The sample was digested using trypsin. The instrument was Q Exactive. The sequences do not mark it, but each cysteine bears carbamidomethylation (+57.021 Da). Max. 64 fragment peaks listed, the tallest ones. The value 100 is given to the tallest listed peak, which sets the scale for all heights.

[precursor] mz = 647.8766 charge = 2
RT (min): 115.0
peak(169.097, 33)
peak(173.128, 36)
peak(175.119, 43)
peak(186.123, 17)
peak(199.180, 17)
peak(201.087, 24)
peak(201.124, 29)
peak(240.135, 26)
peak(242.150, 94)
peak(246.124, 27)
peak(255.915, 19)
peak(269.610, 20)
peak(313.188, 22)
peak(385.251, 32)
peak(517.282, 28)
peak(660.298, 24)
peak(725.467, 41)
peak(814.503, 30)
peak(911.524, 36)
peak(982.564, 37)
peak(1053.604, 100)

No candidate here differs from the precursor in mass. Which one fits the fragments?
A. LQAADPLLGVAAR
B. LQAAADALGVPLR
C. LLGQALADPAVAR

Answer: B
Match counts for b and y ions: 6 for A, 8 for B and 1 for C.

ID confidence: very high
Assignments: 175.119 = y1 +R, 385.251 = y3 +PL, 725.467 = y7, 911.524 = y9 +AD, 982.564 = y10 +A, 1053.604 = y11 +A, 242.150 = b2 +LQ, 313.188 = b3 +A